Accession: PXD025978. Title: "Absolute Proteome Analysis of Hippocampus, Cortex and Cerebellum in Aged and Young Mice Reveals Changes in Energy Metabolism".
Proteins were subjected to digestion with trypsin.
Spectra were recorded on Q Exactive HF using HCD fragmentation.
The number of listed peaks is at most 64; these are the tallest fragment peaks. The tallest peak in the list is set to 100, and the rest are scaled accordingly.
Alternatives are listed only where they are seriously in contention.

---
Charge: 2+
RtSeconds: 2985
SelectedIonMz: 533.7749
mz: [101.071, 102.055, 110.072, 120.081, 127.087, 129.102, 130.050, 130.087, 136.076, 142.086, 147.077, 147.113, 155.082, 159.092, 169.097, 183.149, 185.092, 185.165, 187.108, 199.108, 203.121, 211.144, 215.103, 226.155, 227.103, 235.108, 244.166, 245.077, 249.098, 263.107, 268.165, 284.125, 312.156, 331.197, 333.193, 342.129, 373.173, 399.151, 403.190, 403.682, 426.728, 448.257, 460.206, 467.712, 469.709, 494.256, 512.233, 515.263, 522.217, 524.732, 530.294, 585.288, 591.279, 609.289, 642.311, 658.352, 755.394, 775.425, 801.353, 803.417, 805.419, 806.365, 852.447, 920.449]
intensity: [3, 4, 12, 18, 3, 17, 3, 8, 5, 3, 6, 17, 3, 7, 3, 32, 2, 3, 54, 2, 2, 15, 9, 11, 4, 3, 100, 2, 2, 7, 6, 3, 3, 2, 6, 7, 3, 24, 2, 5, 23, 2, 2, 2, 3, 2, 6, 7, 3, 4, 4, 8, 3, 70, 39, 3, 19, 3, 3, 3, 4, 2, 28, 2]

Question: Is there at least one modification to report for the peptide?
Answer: No modifications to list.

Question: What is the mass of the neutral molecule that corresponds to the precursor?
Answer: 1065.535 Da, the result of (m/z minus 1.00728) times 2.

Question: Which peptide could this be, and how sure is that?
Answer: DVPLGPEDPK
Confidence in the match: 0.99

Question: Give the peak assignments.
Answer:
244.166	y2
609.289	int(PLGPED)
187.108	a2
642.311	y6
183.149	int(PL-CO)
852.447	y8
399.151	int(GPED)
426.728	y8²⁺
755.394	y7
147.113	y1
129.102	y1-H2O
211.144	int(PL)
226.155	y2-H2O
215.103	b2
130.087	y1-NH3
585.288	y5
342.129	int(PED)
268.165	int(PLG)
102.055	immonium E
227.103	int(PE)
284.125	int(GPE)
127.087	int(GP-CO)
312.156	b3
155.082	int(GP)
199.108	int(PE-CO)
245.077	int(ED)

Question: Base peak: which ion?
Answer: Assignment for m/z 244.166: y2, i.e. the last 2 residues (PK), charge 1+.

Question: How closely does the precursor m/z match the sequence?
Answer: Using the theoretical m/z of 533.7744, one obtains an error of +0.9 ppm.

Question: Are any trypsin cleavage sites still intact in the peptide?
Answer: Count: 0.